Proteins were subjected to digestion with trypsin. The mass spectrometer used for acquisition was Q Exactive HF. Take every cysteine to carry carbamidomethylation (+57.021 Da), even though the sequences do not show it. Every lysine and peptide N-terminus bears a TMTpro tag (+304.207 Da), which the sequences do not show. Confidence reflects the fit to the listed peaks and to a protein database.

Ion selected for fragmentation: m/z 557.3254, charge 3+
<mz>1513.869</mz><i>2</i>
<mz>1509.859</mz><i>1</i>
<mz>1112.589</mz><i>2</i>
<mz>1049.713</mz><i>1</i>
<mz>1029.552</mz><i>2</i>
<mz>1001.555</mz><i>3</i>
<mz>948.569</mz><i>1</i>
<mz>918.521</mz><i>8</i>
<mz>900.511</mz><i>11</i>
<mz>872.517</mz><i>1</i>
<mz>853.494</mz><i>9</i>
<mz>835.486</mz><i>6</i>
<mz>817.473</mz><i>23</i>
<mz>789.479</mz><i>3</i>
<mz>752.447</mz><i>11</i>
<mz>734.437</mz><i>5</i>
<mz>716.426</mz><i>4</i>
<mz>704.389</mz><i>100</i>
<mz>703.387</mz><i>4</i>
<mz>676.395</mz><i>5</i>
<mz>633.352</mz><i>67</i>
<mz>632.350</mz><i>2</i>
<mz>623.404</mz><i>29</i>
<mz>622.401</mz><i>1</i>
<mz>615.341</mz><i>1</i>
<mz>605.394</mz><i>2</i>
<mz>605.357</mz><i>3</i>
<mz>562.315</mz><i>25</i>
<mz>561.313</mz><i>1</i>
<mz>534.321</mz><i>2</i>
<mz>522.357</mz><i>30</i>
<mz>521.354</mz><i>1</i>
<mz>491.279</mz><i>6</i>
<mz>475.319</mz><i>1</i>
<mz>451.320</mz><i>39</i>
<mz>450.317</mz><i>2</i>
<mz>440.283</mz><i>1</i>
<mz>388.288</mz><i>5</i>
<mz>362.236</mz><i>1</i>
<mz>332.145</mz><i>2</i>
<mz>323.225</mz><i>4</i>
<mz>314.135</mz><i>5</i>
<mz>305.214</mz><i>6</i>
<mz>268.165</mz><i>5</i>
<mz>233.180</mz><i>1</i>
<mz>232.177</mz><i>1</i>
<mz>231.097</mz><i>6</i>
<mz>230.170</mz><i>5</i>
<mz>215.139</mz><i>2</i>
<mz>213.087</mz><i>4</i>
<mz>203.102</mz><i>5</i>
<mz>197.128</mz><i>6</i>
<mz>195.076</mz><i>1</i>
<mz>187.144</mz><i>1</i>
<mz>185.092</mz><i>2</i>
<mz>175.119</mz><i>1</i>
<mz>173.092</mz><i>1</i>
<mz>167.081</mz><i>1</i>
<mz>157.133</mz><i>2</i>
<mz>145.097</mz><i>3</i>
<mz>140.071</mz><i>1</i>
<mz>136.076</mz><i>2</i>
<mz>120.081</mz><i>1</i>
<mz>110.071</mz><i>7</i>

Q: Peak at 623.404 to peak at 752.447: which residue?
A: Delta = 129.043; match: glutamate (E) (residue mass 129.043).

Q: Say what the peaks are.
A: int TA-CO 145.10, int TA 173.09, int LT-CO 187.14, int LT-H2O 197.13, int TE-CO 203.10, int TE-H2O 213.09, int LT 215.14, int TE 231.10, cleaved tag 305.21, int TET-H2O 314.14, int TET 332.15, b1 362.24, y1 451.32, b2 491.28, y2 522.36, a3 534.32, b3 562.32, a4 605.36, y3-H2O 605.39, b4-H2O 615.34, y3 623.40, b4 633.35, a5 676.40, b5 704.39, y4-H2O 734.44, y4 752.45, a6 789.48, b6 817.47, y5-H2O 835.49, y5 853.49, b7-H2O 900.51, b7 918.52, y6-H2O 948.57, b8-H2O 1029.55

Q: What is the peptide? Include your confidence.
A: GEAAALTETAK - very high

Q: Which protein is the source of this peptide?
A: ATP-binding cassette subfamily C member 4 (Abcc4, F1M3J4), residues 1279 to 1289.

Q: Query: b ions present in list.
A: b1, b2, b3, b4, b5, b6 and b7.